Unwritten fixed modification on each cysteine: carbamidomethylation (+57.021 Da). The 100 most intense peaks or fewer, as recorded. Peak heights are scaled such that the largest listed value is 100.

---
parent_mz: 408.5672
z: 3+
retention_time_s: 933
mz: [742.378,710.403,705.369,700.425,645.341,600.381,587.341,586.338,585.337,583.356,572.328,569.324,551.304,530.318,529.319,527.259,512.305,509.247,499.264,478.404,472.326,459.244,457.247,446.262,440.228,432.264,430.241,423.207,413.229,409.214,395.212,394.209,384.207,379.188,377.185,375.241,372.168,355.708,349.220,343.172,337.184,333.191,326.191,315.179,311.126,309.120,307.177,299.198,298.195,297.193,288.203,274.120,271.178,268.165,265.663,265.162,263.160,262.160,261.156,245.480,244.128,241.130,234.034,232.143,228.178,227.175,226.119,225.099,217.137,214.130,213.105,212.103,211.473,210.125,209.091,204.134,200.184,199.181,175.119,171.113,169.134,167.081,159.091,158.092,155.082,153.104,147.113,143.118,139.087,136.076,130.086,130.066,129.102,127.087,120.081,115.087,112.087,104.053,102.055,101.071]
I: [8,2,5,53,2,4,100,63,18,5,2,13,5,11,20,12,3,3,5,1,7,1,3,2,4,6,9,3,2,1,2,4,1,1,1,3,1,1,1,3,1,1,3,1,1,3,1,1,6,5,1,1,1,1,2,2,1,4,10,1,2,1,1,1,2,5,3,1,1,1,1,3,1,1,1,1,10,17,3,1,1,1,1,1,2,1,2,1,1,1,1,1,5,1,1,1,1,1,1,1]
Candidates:
- GREPSPQALLR	90%
Modifications: none
Elemental formula: C52H90N18O16
Precursor error: +1.3 ppm
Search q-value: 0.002
Order taken from the database: G1-R2, A8-L9
Interpreted peaks: 527.259 -> b5; 472.326 -> y4; 432.264 -> y8-H2O 2+; 583.356 -> y5-NH3; 499.264 -> a5; 440.228 -> b4; 600.381 -> y5; 509.247 -> b5-H2O; 423.207 -> b4-NH3; 212.103 -> b4-NH3 2+; 175.119 -> y1; 343.172 -> b3; 288.203 -> y2; 271.178 -> y2-NH3; 349.220 -> y6 2+; 315.179 -> a3; 158.092 -> y1-NH3; 214.130 -> b2; 101.071 -> immonium Q; 112.087 -> immonium R-NH3; 102.055 -> immonium E

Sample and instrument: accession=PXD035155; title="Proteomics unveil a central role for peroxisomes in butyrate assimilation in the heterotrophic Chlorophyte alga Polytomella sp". Sample species: Polytomella sp. SAG 198.80. The sample: strain: SAG 198.80; material: cells; medium: HAP medium with acetate (1 gC/L); time: exponential growth phase. Proteins were digested with trypsin. The peptides were measured on Q Exactive HF.